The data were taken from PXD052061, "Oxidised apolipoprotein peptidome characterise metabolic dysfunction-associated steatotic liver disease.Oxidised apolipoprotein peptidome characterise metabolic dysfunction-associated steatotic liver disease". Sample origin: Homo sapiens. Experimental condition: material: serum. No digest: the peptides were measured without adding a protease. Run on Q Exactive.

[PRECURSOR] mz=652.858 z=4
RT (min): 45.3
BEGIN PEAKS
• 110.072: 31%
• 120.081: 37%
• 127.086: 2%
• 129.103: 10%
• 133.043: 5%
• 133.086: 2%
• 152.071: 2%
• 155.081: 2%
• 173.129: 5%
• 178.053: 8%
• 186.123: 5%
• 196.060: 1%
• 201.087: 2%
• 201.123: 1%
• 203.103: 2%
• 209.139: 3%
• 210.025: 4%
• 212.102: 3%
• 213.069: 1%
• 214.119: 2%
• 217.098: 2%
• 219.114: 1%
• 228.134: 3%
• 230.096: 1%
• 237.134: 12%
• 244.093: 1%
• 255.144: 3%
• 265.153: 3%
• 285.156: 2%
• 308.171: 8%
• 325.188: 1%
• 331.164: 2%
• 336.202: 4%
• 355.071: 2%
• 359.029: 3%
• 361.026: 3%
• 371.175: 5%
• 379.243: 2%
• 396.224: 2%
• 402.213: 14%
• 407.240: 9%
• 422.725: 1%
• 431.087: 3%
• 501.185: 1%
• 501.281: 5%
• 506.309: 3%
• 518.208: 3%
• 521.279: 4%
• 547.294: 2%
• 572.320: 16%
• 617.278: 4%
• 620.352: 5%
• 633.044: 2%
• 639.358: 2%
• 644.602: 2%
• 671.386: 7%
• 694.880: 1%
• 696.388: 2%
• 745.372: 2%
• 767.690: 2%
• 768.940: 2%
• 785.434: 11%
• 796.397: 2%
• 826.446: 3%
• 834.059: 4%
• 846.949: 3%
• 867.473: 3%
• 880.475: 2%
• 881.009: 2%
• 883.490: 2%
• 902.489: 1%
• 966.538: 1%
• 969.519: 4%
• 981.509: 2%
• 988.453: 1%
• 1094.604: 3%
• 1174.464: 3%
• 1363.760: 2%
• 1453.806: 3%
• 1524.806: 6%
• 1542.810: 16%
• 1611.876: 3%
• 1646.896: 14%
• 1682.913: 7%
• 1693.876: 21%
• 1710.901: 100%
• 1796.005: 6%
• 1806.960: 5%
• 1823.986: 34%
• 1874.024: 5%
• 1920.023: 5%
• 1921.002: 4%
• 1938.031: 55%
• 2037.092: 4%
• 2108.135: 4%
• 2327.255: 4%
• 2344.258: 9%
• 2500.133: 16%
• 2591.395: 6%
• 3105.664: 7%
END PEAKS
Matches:
1. C[Carbamidomethyl]PLM[Oxidation]VKVLDAVRGSPAINVAVHVF | almost certain, 99%
Formula: C117H194N32O31S2
Backbone bonds with an ion: 16 of 23
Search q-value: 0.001
From protein: Transthyretin (TTR, P02766)
Protein's organism: Homo sapiens
Fragment assignments: imm. H = 110.07, imm. F = 120.08, a1 = 133.04, int(NV-CO) = 186.12, int(VH-CO) = 209.14, int(NV) = 214.12, int(IN) = 228.13, a2 = 230.10, int(VH) = 237.13, y2 = 265.15, int(NVA) = 285.16, int(AVH) = 308.17, int(VHV) = 336.20, b3 = 371.18, int(PAIN) = 396.22, y3 = 402.21, int(VAVH) = 407.24, b7 2+ = 422.73, y4 = 501.28, b4 = 518.21, b15 3+ = 547.29, y5 = 572.32, b5 = 617.28, y6 = 671.39, b6 = 745.37, y15 2+ = 768.94, y7 = 785.43, y16 2+ = 826.45, b16-H2O 2+ = 846.95, b18 2+ = 969.52, b14-H2O = 1524.81, b14 = 1542.81, b16-CH4SO = 1646.90, a16 = 1682.91, b16-NH3 = 1693.88, b16 = 1710.90, b17-NH3 = 1806.96, b17 = 1823.99, b18-CH4SO = 1874.02, b18-H2O = 1920.02, b18-NH3 = 1921.00, b18 = 1938.03, b19 = 2037.09, b20 = 2108.14, b22 = 2344.26